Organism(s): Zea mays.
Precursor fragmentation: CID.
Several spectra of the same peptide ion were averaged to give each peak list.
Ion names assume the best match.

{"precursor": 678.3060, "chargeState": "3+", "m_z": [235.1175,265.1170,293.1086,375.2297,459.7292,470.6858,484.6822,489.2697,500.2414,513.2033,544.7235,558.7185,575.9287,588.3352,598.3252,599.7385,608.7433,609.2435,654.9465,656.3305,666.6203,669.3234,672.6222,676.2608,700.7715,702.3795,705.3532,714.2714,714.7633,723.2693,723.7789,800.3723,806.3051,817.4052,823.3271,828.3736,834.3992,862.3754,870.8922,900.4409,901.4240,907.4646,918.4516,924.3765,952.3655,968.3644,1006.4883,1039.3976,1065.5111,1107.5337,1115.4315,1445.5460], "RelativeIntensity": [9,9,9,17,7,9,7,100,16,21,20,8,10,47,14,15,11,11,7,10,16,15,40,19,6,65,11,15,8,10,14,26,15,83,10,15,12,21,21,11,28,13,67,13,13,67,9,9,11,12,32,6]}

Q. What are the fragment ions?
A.
y3 +TVR: 375.23
y4 +N: 489.27
y5 +V: 588.34
y6 +N: 702.38
y7 +D: 817.41
y8 +T: 918.45
y8(2+): 459.73
y9 +F: 1065.51
y14(2+): 870.89
b2 +YE: 293.11
b7: 968.36
b7(2+): 484.68
b8 +F: 1115.43
b9(2+) +T: 608.74
b11 +DN: 1445.55
b11(2+): 723.27
y7-17: 800.37
y8-18: 900.44
y8-17: 901.42
y14-17(2+): 862.38
b9-18(2+): 599.74
b11-18(2+): 714.27
b11-17(2+): 714.76
a2: 265.12
parent-17(3+): 672.62
PH internal: 235.12
PHYD internal: 513.20
PHYDY internal: 676.26
PHYDYF internal: 823.33
b9(2+) isotope: 609.24
b11(2+) isotope: 723.78

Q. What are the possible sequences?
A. YEPHYDYFTDNVNTVR
Conf.: confident, 99%
Could also be: none found

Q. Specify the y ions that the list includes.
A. y3, y4, y5, y6, y7, y8, y9 and y14.

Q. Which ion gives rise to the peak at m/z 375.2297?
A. The peak at m/z 375.2297 is y3: the last 3 residues (TVR), charge 1+.